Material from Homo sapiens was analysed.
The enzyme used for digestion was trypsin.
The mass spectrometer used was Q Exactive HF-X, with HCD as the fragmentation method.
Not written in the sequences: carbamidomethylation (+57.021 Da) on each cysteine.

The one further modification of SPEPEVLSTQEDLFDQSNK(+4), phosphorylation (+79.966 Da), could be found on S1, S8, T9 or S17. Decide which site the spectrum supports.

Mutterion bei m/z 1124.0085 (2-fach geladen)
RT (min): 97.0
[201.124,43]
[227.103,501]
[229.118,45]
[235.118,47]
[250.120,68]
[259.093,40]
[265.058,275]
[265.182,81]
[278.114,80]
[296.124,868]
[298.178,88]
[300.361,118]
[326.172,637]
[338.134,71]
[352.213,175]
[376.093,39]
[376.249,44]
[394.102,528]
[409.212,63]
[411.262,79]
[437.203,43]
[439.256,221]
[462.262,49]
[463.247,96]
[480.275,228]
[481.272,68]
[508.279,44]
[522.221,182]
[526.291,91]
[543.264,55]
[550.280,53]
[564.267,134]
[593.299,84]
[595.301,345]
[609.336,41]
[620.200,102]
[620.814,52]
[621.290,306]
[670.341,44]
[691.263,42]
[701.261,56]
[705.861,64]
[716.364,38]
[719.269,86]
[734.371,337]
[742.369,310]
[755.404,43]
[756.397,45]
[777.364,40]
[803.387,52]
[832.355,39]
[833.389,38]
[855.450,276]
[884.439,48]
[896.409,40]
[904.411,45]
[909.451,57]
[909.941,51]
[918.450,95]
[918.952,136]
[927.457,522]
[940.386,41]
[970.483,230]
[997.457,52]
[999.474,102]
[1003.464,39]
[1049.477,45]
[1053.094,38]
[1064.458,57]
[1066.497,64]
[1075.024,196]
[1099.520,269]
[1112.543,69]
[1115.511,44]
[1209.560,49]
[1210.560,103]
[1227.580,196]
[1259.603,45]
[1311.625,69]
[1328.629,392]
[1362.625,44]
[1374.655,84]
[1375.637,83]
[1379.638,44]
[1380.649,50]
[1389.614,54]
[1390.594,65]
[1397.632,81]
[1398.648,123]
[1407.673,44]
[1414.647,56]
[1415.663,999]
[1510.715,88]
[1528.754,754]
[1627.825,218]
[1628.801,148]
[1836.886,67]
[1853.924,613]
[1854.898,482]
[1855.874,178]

The modification is on S1: S(ph)PEPEVLSTQEDLFDQSNK(+4). On the basis of y12 at 1415.663, y13 at 1528.754 and y16 at 1853.924, the site that fits is S1, not S8. The assignment to S1 agrees with y12 at 1415.663, y13 at 1528.754 and y16 at 1853.924, while the assignment to T9 does not. The fragment evidence, y12 at 1415.663, y13 at 1528.754 and y16 at 1853.924, agrees with S1 but not with S17.

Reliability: 99%
Peak labels: 265.182: y2 | 352.213: y3 | 480.275: y4 | 595.301: y5 | 742.369: y6 | 855.450: y7 | 970.483: y8 | 1099.520: y9 | 1227.580: y10 | 1328.629: y11 | 1415.663: y12 | 1528.754: y13 | 1627.825: y14 | 1853.924: y16 | 927.457: y16++ | 265.058: b2 | 394.102: b3 | 620.200: b5 | 719.269: b6 | 832.355: b7 | 462.262: y4-H2O | 463.247: y4-NH3 | 1209.560: y10-H2O | 1210.560: y10-NH3 | 1311.625: y11-NH3 | 1397.632: y12-H2O | 1398.648: y12-NH3 | 1510.715: y13-H2O | 1836.886: y16-NH3 | 918.450: y16-H2O++ | 918.952: y16-NH3++ | 296.124: b3-H3PO4 | 376.093: b3-H2O | 522.221: b5-H3PO4 | 621.290: b6-H3PO4 | 701.261: b6-H2O | 734.371: b7-H3PO4 | 1407.673: b13-H3PO4 | 1075.024: precursor-H3PO4++ | 1115.511: precursor-NH3++ | 201.124: LS internal | 227.103: PE internal | 229.118: EV internal | 326.172: PEV internal | 439.256: PEVL internal | 526.291: PEVLS internal